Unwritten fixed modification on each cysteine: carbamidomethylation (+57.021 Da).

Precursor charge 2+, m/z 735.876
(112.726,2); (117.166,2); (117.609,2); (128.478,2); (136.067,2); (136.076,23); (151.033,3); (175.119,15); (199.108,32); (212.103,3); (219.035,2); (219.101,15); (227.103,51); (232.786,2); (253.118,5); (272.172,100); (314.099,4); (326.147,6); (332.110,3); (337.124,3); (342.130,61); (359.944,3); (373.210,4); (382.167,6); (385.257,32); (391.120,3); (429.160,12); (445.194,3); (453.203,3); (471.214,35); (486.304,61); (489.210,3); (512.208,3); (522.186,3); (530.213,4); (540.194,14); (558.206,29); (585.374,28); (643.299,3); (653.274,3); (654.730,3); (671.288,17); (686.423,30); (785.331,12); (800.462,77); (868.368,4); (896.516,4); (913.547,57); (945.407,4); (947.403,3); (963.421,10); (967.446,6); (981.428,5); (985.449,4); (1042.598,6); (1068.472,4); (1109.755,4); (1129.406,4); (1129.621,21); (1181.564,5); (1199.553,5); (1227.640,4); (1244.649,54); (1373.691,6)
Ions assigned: y1 at 175.119; y2 at 272.172; y3 at 385.257; y4 at 486.304; y5 at 585.374; y6 at 686.423; y7 at 800.462; y8 at 913.547; y9 at 1042.598; y10 at 1129.621; y11 at 1244.649; y12 at 1373.691; b2 at 227.103; b3 at 342.130; b4 at 429.160; b5 at 558.206; b6 at 671.288; b7 at 785.331; b9 at 985.449; y8-NH3 at 896.516; b5-H2O at 540.194; b6-H2O at 653.274; b8-H2O at 868.368; b9-H2O at 967.446; b11-H2O at 1181.564; a2 at 199.108; a5 at 530.213; a6 at 643.299; int EDS-H2O at 314.099; int EDS at 332.110; int DSEL at 445.194
Best hit: PEDSELNTVTLPR
Certainty: very strong, 99%
Modified residues: none | Elemental formula: C62H103N17O24 | Bond coverage: 12 of 12 | Protein: Sentrin-specific protease 6 (SENP6, Q9GZR1) | Taxon: Homo sapiens | Residues whose order the peaks leave open: none

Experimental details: Species sampled: Homo sapiens. Fragmentation = HCD.